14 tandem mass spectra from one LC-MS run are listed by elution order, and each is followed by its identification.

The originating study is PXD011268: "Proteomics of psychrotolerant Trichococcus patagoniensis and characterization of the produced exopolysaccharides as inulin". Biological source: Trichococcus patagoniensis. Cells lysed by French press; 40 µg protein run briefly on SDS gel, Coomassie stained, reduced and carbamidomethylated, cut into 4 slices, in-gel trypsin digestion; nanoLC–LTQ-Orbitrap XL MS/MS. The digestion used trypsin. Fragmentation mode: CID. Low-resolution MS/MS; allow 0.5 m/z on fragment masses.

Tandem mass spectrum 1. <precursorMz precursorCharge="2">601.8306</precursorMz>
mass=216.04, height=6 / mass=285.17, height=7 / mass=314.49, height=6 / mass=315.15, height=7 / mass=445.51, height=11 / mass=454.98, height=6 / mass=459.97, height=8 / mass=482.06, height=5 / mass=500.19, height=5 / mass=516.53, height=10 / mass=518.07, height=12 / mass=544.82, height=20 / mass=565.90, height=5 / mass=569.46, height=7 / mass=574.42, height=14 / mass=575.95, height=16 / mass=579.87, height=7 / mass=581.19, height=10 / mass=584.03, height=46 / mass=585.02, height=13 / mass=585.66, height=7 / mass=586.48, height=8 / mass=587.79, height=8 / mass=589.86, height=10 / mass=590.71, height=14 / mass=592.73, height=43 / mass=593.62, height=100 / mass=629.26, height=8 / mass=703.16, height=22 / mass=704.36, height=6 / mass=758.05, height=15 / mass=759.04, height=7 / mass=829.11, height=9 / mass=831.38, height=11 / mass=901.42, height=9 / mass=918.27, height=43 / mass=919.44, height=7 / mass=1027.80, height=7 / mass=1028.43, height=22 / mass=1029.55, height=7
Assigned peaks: 315.15 -> b6 2+, 459.97 -> y8 2+, 482.06 -> b5-H2O, 500.19 -> b5, 516.53 -> y9 2+, 544.82 -> y10 2+, 574.42 -> y5, 592.73 -> precursor-H2O 2+, 593.62 -> precursor-NH3 2+, 629.26 -> b6, 703.16 -> y6, 758.05 -> b7, 759.04 -> b7 13C, 829.11 -> b8, 831.38 -> y7, 901.42 -> y8-NH3, 918.27 -> y8, 919.44 -> y8 13C, 1028.43 -> b10, 1029.55 -> b10 13C
Potential peptides:
* NGLSKEEAAKR - 99%
Bonds covered: 9 of 10; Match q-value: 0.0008; Source protein: P-type Ca(2+) transporter (C8U37_10563, A0A2T5IMW7); Organism: Trichococcus patagoniensis

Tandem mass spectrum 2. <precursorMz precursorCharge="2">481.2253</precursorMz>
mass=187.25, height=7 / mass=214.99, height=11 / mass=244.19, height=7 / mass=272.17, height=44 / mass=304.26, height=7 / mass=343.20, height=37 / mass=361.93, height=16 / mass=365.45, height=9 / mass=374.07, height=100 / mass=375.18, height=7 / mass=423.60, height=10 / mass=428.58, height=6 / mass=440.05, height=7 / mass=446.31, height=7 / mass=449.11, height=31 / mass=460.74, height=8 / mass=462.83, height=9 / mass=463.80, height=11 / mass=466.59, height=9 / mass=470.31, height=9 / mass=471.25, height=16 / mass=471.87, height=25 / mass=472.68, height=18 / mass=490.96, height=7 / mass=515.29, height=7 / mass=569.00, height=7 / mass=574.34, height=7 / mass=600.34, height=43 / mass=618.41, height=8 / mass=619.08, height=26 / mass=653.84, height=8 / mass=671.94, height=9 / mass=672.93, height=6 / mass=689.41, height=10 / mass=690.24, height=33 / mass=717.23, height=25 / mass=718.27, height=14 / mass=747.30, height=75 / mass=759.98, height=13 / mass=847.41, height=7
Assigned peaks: 214.99 -> b2, 272.17 -> y2, 343.20 -> y3, 374.07 -> y6 2+, 423.60 -> y7 2+, 471.25 -> y4, 600.34 -> y5, 619.08 -> b5, 690.24 -> b6, 747.30 -> y6
Potential peptides:
* DVM(ox)EQAPR - 99%
Bonds covered: 6 of 7; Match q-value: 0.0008; Source protein: P-type Ca(2+) transporter (C8U37_10563, A0A2T5IMW7); Organism: Trichococcus patagoniensis

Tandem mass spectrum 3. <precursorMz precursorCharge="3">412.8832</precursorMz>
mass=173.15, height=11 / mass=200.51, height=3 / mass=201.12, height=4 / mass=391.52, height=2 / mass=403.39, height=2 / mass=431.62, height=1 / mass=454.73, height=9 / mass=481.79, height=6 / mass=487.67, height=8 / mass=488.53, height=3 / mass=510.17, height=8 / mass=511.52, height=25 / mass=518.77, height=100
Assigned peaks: 173.15 -> a2, 201.12 -> b2, 454.73 -> y7 2+, 510.17 -> y8-H2O 2+ or y8-NH3 2+, 518.77 -> y8 2+
Potential peptides:
* SIQYVRDNNK - 90%
Bonds covered: 2 of 9; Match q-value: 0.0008; Source protein: Pyruvate carboxylase (C8U37_10548, A0A2T5IMW3); Organism: Trichococcus patagoniensis

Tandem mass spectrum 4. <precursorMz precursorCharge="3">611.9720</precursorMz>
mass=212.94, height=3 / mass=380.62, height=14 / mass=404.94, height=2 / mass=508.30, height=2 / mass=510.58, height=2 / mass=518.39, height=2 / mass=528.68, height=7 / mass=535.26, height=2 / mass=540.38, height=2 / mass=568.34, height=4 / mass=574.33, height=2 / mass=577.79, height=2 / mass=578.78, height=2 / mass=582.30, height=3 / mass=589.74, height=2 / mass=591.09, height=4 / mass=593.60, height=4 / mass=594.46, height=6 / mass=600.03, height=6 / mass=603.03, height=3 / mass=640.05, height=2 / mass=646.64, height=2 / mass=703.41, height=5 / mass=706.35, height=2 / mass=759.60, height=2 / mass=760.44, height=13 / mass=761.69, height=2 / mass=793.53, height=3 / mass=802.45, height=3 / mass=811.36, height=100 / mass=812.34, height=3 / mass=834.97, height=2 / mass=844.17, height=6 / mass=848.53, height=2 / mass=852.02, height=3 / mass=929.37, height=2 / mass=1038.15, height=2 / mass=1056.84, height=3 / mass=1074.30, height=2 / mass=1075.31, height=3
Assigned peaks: 212.94 -> b2, 380.62 -> y6 2+, 528.68 -> b10-H2O 2+, 703.41 -> y12 2+, 706.35 -> b13-H2O 2+, 760.44 -> y13 2+ or y6, 811.36 -> y14 2+, 1074.30 -> b10
Potential peptides:
* LVTDTSKVTEPEEEKE - 90%
Bonds covered: 3 of 15; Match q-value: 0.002; Source protein: Carbohydrate ABC transporter substrate-binding protein (CUT1 family) (C8U37_104100, A0A2T5INT0); Organism: Trichococcus patagoniensis

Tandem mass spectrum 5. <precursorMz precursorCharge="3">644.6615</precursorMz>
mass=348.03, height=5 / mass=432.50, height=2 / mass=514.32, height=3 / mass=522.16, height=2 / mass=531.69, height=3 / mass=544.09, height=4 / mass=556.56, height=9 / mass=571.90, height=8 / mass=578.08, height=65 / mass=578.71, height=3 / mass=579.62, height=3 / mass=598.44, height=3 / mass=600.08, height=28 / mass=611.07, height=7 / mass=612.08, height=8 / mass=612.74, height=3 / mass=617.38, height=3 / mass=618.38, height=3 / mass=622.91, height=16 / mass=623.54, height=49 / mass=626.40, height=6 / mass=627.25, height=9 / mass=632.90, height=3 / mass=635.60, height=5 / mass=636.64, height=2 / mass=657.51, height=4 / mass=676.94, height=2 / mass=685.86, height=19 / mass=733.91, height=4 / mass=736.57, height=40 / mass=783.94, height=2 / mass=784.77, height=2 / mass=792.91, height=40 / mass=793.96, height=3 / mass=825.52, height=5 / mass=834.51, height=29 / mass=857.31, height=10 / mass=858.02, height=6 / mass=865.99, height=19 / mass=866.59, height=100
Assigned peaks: 348.03 -> b3, 571.90 -> b10 2+, 578.08 -> y16 3+, 600.08 -> y11 2+, 657.51 -> y12 2+, 685.86 -> y13 2+, 736.57 -> y14 2+, 792.91 -> y15 2+, 866.59 -> y16 2+
Potential peptides:
* TVM(ox)ITGDHRDTASAIATR - 99%
Bonds covered: 7 of 17; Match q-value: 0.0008; Source protein: P-type Ca(2+) transporter (C8U37_10563, A0A2T5IMW7); Organism: Trichococcus patagoniensis

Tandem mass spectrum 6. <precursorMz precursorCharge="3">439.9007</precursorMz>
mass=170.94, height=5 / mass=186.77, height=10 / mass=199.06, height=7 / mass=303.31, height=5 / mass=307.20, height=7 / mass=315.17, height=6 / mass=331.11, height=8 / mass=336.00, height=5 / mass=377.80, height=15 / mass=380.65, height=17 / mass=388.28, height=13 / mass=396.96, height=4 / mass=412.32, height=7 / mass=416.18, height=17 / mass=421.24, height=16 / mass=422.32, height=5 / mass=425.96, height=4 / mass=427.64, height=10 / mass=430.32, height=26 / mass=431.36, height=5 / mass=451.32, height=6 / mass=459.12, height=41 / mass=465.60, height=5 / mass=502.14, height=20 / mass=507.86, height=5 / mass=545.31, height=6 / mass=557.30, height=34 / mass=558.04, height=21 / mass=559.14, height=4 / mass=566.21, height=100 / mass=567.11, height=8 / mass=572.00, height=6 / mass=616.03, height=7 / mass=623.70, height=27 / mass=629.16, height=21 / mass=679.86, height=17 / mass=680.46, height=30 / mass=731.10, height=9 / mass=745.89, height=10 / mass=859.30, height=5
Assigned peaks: 186.77 -> b2, 336.00 -> b6-H2O 2+, 377.80 -> y10 3+, 380.65 -> y7 2+, 388.28 -> y3, 416.18 -> y11 3+, 421.24 -> b8-H2O 2+, 430.32 -> b8 2+, 459.12 -> y4, 465.60 -> b9 2+, 502.14 -> y9 2+, 557.30 -> y10-H2O 2+, 558.04 -> b5, 559.14 -> b5 13C, 566.21 -> y10 2+, 572.00 -> y5, 623.70 -> y11 2+, 629.16 -> y6, 745.89 -> b7, 859.30 -> b8
Potential peptides:
* ADQDKMGIALQK - 99%
Bonds covered: 8 of 11; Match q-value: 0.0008; Source protein: Elongation factor G (fusA, A0A2T5IP98); Organism: Trichococcus patagoniensis

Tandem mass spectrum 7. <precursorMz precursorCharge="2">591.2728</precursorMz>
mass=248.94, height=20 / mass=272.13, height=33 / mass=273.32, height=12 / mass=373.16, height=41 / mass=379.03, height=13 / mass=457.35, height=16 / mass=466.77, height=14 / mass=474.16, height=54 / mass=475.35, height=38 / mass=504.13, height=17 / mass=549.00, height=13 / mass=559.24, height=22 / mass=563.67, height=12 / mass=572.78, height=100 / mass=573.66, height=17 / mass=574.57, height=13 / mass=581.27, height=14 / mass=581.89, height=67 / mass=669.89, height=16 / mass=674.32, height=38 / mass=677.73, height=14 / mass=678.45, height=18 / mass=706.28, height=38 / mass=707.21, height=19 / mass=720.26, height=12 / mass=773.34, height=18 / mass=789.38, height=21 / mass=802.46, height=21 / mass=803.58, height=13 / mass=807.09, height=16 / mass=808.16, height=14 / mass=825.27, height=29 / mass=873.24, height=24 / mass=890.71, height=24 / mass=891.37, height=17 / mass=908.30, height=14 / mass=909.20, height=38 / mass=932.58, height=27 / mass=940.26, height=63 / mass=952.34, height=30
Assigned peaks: 504.13 -> b5, 549.00 -> y5, 581.89 -> precursor-H2O 2+, 678.45 -> y6, 720.26 -> b7, 825.27 -> y7, 940.26 -> y8
Potential peptides:
* GAIDFESDEAK - 98%
Bonds covered: 5 of 10; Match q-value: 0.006; Source protein: Ribonuclease R (rnr, A0A2T5IN73); Organism: Trichococcus patagoniensis

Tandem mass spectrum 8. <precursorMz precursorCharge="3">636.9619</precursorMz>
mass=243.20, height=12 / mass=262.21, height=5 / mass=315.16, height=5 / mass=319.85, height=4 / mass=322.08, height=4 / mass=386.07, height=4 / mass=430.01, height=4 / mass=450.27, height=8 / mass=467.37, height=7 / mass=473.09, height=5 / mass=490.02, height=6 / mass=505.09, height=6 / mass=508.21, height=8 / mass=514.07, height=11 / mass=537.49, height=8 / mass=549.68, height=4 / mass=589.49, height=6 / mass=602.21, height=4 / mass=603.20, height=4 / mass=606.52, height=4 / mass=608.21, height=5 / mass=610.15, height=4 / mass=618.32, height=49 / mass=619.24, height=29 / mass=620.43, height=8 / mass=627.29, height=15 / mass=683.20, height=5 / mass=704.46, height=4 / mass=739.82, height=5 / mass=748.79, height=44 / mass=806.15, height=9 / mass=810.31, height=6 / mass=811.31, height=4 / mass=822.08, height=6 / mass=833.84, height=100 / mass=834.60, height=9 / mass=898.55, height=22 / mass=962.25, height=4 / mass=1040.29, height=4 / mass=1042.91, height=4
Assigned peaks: 243.20 -> b2, 322.08 -> y2, 514.07 -> b5, 748.79 -> y13 2+, 833.84 -> y15 2+, 898.55 -> y16 2+
Potential peptides:
* IEGITDLADESDRDGM(ox)R - 90%
Bonds covered: 5 of 16; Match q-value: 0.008; Source protein: DNA gyrase subunit A (gyrA, A0A2T5IIJ2); Organism: Trichococcus patagoniensis

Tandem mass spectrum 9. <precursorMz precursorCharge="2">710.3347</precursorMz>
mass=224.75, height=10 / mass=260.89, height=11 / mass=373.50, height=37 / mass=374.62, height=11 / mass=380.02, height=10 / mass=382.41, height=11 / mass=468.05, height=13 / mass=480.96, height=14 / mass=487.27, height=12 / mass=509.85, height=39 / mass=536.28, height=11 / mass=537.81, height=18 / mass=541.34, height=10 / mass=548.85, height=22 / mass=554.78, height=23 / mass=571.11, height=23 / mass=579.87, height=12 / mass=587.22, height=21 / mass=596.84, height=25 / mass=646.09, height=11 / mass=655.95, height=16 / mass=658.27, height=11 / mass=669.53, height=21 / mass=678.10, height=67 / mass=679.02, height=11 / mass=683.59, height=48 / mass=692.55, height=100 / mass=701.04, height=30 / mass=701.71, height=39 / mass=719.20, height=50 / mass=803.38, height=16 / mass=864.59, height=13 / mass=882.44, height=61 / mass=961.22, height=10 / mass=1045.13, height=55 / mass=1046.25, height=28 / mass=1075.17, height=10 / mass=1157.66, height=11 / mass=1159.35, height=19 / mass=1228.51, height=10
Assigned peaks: 260.89 -> b2, 719.20 -> y7, 882.44 -> y8, 1045.13 -> y9, 1046.25 -> y9 13C, 1159.35 -> y10
Potential peptides:
* LFNYYGATDAER - 90%
Bonds covered: 4 of 11; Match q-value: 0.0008; Source protein: Pyruvate-ferredoxin/flavodoxin oxidoreductase (C8U37_108128, A0A2T5IL92); Organism: Trichococcus patagoniensis

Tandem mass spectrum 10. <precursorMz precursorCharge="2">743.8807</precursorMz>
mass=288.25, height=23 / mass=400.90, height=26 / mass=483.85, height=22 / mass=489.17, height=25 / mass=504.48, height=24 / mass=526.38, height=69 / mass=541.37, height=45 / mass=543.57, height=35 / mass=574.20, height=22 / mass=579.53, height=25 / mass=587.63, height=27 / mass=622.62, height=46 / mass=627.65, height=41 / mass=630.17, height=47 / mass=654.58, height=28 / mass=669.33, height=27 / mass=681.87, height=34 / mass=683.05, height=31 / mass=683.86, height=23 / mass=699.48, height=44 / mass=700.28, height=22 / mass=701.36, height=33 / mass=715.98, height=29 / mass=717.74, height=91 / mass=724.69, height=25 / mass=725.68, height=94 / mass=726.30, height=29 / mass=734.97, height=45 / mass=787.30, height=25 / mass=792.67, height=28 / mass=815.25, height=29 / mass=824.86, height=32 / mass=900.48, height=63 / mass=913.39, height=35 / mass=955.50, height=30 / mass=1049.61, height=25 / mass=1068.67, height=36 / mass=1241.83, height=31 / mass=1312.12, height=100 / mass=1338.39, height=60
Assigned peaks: 288.25 -> y2, 541.37 -> b5-NH3, 587.63 -> y5, 630.17 -> y11 2+, 734.97 -> precursor-H2O 2+, 787.30 -> b7, 815.25 -> y7, 900.48 -> b8
Potential peptides:
* INENSNDILDAIR - 90%
Bonds covered: 5 of 12; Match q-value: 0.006; Source protein: carbamoyl-phosphate synthase (glutamine-hydrolyzing) (C8U37_1349, A0A2T5I7R2); Organism: Trichococcus patagoniensis

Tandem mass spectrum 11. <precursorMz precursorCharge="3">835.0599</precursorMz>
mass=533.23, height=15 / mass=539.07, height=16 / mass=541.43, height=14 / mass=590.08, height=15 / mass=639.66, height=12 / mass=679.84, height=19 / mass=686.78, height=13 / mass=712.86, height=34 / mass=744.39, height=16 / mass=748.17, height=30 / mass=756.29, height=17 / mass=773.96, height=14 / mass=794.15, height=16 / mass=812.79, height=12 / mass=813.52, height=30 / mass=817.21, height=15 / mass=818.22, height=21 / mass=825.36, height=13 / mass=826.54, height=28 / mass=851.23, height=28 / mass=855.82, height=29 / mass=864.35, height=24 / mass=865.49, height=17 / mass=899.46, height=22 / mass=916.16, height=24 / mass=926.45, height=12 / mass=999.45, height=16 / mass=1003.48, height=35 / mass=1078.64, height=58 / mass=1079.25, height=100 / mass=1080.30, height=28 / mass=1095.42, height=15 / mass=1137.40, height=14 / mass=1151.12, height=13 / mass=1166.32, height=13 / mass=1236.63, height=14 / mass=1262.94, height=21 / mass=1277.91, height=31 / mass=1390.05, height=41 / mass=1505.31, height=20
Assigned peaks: 590.08 -> a6, 639.66 -> b13 2+, 686.78 -> b14-H2O 2+, 712.86 -> y13 2+, 744.39 -> b15-H2O 2+, 756.29 -> b8-H2O, 773.96 -> b8, 794.15 -> y7, 817.21 -> a9, 826.54 -> b16 2+, 851.23 -> y8, 916.16 -> b10, 1079.25 -> b11, 1080.30 -> b11 13C, 1505.31 -> b15
Potential peptides:
* ALGDNM(ox)GVAAYPTIDFGSGEVQM(ox)K - 90%
Bonds covered: 7 of 23; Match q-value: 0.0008; Source protein: Carbohydrate ABC transporter substrate-binding protein (CUT1 family) (C8U37_104100, A0A2T5INT0); Organism: Trichococcus patagoniensis

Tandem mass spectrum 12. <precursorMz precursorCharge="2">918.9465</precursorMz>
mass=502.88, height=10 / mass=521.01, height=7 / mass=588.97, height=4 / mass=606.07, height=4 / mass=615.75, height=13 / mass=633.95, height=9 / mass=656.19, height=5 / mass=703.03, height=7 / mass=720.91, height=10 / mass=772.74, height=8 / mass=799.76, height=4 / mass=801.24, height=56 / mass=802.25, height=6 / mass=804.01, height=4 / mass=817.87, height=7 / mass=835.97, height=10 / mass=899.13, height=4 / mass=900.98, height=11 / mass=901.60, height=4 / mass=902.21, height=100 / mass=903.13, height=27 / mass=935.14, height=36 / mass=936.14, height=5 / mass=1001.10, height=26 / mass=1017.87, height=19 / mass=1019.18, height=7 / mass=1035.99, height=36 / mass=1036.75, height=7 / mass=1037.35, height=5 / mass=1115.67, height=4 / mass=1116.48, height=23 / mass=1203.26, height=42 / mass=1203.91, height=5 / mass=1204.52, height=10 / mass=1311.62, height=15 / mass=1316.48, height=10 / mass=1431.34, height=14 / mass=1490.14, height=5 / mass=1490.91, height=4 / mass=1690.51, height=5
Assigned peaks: 502.88 -> b4-H2O, 521.01 -> b4, 588.97 -> y5, 606.07 -> a5, 633.95 -> b5, 703.03 -> b6-H2O, 720.91 -> b6, 772.74 -> y14 2+, 801.24 -> y7, 802.25 -> y7 13C, 817.87 -> b7-H2O, 835.97 -> b7, 902.21 -> y8, 903.13 -> y8 13C, 935.14 -> b8, 936.14 -> b8 13C, 1001.10 -> y9, 1019.18 -> b9-NH3, 1035.99 -> b9, 1116.48 -> y10, 1203.26 -> y11, 1316.48 -> y12, 1431.34 -> y13
Potential peptides:
* EYLDLSDVTPDELAEK - 99%
Bonds covered: 9 of 15; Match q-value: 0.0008; Source protein: Phenylalanine--tRNA ligase beta subunit (pheT, A0A2T5IKM8); Organism: Trichococcus patagoniensis

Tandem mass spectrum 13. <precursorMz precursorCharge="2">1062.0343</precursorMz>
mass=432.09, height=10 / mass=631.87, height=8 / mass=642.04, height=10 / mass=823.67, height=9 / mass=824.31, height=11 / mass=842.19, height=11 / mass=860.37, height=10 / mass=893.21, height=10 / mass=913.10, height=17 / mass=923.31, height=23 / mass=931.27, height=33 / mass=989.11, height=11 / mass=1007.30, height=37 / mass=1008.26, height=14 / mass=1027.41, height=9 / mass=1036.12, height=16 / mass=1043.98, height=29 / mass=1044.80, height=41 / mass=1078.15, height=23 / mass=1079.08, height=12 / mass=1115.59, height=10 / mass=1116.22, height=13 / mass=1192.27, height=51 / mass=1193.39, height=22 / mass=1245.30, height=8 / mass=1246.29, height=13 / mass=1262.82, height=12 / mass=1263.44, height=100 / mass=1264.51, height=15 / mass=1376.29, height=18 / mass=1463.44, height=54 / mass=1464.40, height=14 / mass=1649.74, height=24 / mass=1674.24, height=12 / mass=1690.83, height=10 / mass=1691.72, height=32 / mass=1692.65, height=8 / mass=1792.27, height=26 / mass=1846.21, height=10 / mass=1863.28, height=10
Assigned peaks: 432.09 -> y4, 642.04 -> b6-H2O, 842.19 -> b8-H2O, 860.37 -> b8, 893.21 -> y8, 913.10 -> b9-H2O, 923.31 -> y17-H2O 2+, 931.27 -> b9, 1007.30 -> y9, 1008.26 -> y9 13C, 1027.41 -> b10-H2O, 1078.15 -> y10, 1079.08 -> y10 13C, 1116.22 -> b11, 1192.27 -> y11, 1193.39 -> y11 13C, 1245.30 -> y12-H2O, 1246.29 -> y12-NH3, 1263.44 -> y12, 1264.51 -> y12 13C, 1376.29 -> y13, 1463.44 -> y14, 1464.40 -> y14 13C, 1649.74 -> y15, 1691.72 -> b16, 1692.65 -> b16 13C
Potential peptides:
* SGDTLWSIANANNM(ox)TVTALK - 90%
Bonds covered: 9 of 19; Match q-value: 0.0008; Source protein: Peptidoglycan hydrolase (C8U37_109147, A0A2T5IKN3); Organism: Trichococcus patagoniensis

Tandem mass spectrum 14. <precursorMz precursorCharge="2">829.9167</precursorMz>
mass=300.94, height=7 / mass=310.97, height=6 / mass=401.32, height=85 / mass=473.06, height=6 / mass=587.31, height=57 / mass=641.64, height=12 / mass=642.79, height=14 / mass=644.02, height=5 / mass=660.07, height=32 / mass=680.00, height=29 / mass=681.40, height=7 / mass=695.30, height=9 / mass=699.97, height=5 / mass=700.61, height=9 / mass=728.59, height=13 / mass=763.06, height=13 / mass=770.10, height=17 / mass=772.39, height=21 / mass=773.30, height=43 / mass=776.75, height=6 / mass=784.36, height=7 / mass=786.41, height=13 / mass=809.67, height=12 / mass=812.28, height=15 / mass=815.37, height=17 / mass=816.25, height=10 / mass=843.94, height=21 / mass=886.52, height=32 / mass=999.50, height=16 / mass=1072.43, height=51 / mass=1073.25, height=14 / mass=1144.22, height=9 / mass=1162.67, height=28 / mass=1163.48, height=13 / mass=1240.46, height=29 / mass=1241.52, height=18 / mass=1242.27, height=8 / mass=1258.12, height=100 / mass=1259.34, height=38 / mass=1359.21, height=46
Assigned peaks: 300.94 -> b3, 401.32 -> y3, 587.31 -> y4, 660.07 -> b6, 680.00 -> y11 2+, 700.61 -> y5, 772.39 -> y13 2+, 773.30 -> b7, 815.37 -> y6, 816.25 -> y6 13C, 886.52 -> y7, 999.50 -> y8, 1072.43 -> b10, 1073.25 -> b10 13C, 1162.67 -> y9, 1163.48 -> y9 13C, 1240.46 -> b11-H2O
Potential peptides:
* DGQPVYLADLWPER - 99%
Bonds covered: 9 of 13; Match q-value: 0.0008; Source protein: Aconitate hydratase (C8U37_101223, A0A2T5IRD3); Organism: Trichococcus patagoniensis